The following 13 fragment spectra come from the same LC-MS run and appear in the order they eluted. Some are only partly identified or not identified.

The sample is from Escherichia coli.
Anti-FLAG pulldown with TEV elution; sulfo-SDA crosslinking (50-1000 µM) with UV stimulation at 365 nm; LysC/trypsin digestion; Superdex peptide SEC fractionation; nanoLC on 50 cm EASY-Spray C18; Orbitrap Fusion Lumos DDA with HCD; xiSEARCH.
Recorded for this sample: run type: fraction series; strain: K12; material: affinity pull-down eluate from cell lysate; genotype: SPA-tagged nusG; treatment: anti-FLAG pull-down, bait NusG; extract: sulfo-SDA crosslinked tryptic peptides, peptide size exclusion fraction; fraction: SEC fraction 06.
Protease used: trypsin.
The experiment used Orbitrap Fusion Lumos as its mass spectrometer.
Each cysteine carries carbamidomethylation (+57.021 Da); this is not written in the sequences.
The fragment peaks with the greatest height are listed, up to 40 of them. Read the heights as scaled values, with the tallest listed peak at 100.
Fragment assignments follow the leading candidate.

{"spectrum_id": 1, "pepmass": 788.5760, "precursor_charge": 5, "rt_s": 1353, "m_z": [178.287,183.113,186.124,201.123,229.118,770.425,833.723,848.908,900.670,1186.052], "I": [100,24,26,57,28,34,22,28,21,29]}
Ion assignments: 848.908: y(15)++, 229.118: b(2) +EV, 201.123: a(2)
Possible peptides:
#1 EVIDGYGKPATFYQMQDNGKPVEGHASQMHYELAK	0.60

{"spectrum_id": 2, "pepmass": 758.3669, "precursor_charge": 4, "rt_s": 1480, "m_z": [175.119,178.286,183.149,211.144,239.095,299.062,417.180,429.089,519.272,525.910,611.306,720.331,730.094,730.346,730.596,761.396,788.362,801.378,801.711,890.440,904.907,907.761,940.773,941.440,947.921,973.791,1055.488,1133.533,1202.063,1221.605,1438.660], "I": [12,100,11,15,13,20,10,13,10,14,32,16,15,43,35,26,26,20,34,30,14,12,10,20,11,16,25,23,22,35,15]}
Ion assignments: 175.119: y(1) +R, 519.272: y(4) +AIC, 761.396: y(6) +IE, 890.440: y(7) +E, 1221.605: y(10) +PPH, 611.306: y(10)++, 1438.660: y(12) +GC, 788.362: y(13)++ +H, 525.910: y(13)+++, 947.921: y(16)++ +STM, 801.378: y(21)+++, 940.773: y(25)+++, 730.094: y(26)++++ +P, 211.144: b(2) +IP, 183.149: a(2), 417.180: int PTSM, 730.346: y(26)++++ isotope, 730.596: y(26)++++ 2nd isotope, 801.711: y(21)+++ isotope
Possible peptides:
#1 IPTSMVHGVTLSTMHGCPPHEIEAICR	0.90
Modified residues: only the fixed ones

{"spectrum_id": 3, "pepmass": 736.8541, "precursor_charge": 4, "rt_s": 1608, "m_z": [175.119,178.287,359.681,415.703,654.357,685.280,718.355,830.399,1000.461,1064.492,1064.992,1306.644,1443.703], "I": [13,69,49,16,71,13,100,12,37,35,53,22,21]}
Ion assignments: 175.119: y(1) +R, 718.355: y(6), 359.681: y(6)++, 830.399: b(6), 415.703: b(6)++, 1306.644: b(10), 1443.703: b(11) +H, 1000.461: b(16)++, 1064.492: b(17)++ +Q, 654.357: y(6)-CH4SO, 685.280: int PDQSEQ, 1064.992: b(17)++ isotope
Possible peptides:
#1 MRHYEIVFMVHPDQSEQVPGM(ox)IER	0.90
Modified residues: oxidation on M21

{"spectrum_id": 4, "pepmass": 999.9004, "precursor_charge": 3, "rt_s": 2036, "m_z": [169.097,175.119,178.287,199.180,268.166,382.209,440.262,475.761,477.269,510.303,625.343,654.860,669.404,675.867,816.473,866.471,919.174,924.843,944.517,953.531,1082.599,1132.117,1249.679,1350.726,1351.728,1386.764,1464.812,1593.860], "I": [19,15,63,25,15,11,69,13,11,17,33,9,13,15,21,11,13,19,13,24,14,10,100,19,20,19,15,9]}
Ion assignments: 175.119: y(1) +R, 440.262: y(4) +PPA, 669.404: y(6) +TK, 816.473: y(7) +F, 953.531: y(8) +H, 477.269: y(8)++, 1249.679: y(11) +PAQ, 625.343: y(11)++, 1350.726: y(12) +T, 675.867: y(12)++, 944.517: y(17)-H2O++, 199.180: a(2), 169.097: int PA, 268.166: int PAV, 382.209: int PAVN, 510.303: int PAVNK, 1351.728: y(12) isotope
Possible peptides:
#1 ILPAVNKGDALTLVELTPAQHFTKPPAR	0.90
Modified residues: none

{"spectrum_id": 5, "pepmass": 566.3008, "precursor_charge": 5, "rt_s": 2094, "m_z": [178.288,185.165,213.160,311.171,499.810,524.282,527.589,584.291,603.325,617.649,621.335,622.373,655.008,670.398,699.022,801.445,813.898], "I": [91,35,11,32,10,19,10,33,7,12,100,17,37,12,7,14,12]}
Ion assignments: 524.282: y(4), 621.335: y(5) +P, 311.171: y(5)++, 213.160: b(2) +LV, 655.008: b(20)+++, 603.325: y(5)-H2O, 185.165: a(2)
Possible peptides:
#1 LVADHLIAANLAGHDSHGIGMIPSYVR	0.60

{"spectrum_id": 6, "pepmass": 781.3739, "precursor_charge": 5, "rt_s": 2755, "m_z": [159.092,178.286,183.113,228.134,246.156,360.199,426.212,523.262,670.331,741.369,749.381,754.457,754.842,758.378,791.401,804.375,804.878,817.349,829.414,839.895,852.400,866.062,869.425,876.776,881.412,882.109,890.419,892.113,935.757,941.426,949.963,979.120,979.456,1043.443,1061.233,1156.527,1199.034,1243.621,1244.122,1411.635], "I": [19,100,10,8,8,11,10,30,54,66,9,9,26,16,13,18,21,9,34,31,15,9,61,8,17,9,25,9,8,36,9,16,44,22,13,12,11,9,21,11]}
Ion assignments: 246.156: y(2) +AR, 360.199: y(3) +N, 523.262: y(4) +Y, 670.331: y(5) +F, 741.369: y(6) +A, 869.425: y(7) +Q, 754.842: b(13)++, 804.375: b(14)++ +V, 839.895: b(15)++ +A, 890.419: b(16)++ +T, 866.062: b(23)+++, 1411.635: b(25)++ +PE, 941.426: b(25)+++, 979.120: b(26)+++ +L, 852.400: y(7)-NH3, 881.412: b(16)-H2O++, 228.134: int VQ, 159.092: imm W, 804.878: b(14)++ isotope, 979.456: b(26)+++ isotope
Possible peptides:
#1 AADGLWEEHRVEDVATPEGFDRDPELVQAFYNAR	0.90
Modified residues: none

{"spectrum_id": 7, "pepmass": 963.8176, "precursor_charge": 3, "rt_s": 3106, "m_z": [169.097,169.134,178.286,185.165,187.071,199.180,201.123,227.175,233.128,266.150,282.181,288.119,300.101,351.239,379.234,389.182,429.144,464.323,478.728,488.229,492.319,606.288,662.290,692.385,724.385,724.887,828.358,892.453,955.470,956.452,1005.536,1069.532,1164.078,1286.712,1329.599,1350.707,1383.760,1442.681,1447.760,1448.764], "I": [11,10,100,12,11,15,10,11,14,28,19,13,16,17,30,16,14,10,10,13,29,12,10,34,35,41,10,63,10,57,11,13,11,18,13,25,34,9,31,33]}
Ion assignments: 488.229: y(4), 956.452: y(8), 478.728: y(8)++, 1069.532: y(9) +L, 1350.707: y(12) +PAL, 1447.760: y(13) +P, 724.385: y(13)++, 187.071: b(2) +EG, 1329.599: b(13), 1442.681: b(14) +L, 892.453: y(8)-CH4SO, 1005.536: y(9)-CH4SO, 1286.712: y(12)-CH4SO, 1383.760: y(13)-CH4SO, 692.385: y(13)-CH4SO++, 300.101: b(3)-H2O, 429.144: b(4)-H2O, 828.358: b(8)-H2O, 266.150: int PPA, 282.181: int PAL, 288.119: int TGE, 379.234: int LPPA, 492.319: int PPALL, 606.288: int PIEEH, 724.887: y(13)++ isotope, 1448.764: y(13) isotope
Possible peptides:
#1 EGMELTQGPVTGELPPALLPIEEHGM(ox)K	0.90
Modified residues: oxidation on M26

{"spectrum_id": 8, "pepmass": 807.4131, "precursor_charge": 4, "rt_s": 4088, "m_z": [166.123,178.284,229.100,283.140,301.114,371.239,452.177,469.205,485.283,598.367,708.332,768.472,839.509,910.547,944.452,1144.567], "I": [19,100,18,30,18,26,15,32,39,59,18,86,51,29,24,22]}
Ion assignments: 371.239: y(3) +PVR, 485.283: y(4) +N, 598.367: y(5) +L, 768.472: y(7) +GL, 839.509: y(8) +A, 910.547: y(9) +A, 229.100: int PM, 301.114: int ENG
Possible peptides:
#1 YPHLPYQFQASENGLPMIETAAGLLNPVR	0.60

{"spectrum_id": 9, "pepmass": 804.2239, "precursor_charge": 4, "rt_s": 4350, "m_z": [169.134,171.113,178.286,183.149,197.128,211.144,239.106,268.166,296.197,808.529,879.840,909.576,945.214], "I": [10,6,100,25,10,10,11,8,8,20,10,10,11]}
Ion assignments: 808.529: y(8), 909.576: y(9) +T, 879.840: y(24)+++, 945.214: y(26)+++ +PV, 171.113: b(2) +GL, 268.166: b(3) +P, 296.197: int PVV
Possible peptides:
#1 GLPIPVVITVYADRSFTFVTKTPPAAVLLK	0.60

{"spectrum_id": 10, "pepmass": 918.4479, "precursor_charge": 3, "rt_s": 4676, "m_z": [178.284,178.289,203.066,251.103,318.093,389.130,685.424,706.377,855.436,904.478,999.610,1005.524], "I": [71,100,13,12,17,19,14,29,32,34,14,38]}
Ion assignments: 706.377: y(6), 904.478: y(8) +PT, 1005.524: y(9) +T, 203.066: b(2) +SD, 318.093: b(3) +D, 389.130: b(4) +A
Possible peptides:
#1 SDDAVGGNAMAVASLEFITPTPFISDK	0.60

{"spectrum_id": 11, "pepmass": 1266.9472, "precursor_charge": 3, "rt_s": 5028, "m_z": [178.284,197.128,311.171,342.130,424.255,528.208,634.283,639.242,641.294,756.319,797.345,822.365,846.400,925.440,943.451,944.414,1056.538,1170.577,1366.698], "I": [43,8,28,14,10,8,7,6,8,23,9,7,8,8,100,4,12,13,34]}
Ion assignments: 846.400: y(7), 943.451: y(8) +P, 1056.538: y(9) +I, 1170.577: y(10) +N, 1366.698: y(12) +PV, 822.365: b(8), 925.440: y(8)-H2O, 197.128: int PV, 311.171: int PVN, 342.130: int PED, 424.255: int PVNI, 528.208: int PEDW, 634.283: int PGTSYQ, 641.294: int PEDWL, 756.319: int PEDWLD
Possible peptides:
#1 YIADSNSALLGLQPEDWLDMAEPVNIPGTSYQYK	0.60

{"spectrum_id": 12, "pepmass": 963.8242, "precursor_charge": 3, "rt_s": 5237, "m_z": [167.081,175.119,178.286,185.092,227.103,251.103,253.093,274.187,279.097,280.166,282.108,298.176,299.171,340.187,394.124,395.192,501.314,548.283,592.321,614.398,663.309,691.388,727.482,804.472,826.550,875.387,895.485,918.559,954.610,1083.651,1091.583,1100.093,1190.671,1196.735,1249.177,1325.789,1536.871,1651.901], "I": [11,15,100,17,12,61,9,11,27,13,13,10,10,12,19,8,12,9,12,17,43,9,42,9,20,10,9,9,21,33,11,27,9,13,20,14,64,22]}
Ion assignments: 175.119: y(1) +R, 274.187: y(2) +V, 501.314: y(4) +NI, 614.398: y(5) +L, 727.482: y(6) +L, 826.550: y(7) +V, 954.610: y(8) +Q, 1083.651: y(9) +E, 1196.735: y(10) +I, 1536.871: y(13) +PDQ, 1651.901: y(14) +D, 1100.093: y(19)++, 279.097: b(2) +DY, 394.124: b(3) +D, 1091.583: y(19)-NH3++, 251.103: a(2), 167.081: int PS-H2O, 185.092: int PS, 227.103: int PE, 253.093: int HD, 280.166: int PSL-H2O, 298.176: int PSL, 340.187: int LPE, 548.283: int PELAH, 663.309: int PELAHD
Possible peptides:
#1 DYDPSLPELAHDPDQIEQVLLNIVR	0.99
Modified residues: none

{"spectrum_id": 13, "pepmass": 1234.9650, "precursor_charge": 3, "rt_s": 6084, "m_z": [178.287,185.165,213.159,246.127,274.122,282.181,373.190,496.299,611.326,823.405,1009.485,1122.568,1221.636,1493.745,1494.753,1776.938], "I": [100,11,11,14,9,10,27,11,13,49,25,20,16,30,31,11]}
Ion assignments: 496.299: y(4), 611.326: y(5) +D, 823.405: y(7) +PD, 1009.485: y(8) +W, 1122.568: y(9) +L, 1221.636: y(10) +V, 1493.745: y(13) +GSQ, 1776.938: y(16) +LAV, 213.159: b(2) +VL, 373.190: b(3) +C, 185.165: a(2), 246.127: int LC-CO, 274.122: int LC, 1494.753: y(13) isotope
Possible peptides:
#1 VLCIADDEQDALTQLAAVLAVGSQVLWPDDALHR	0.90
Modified residues: only the fixed ones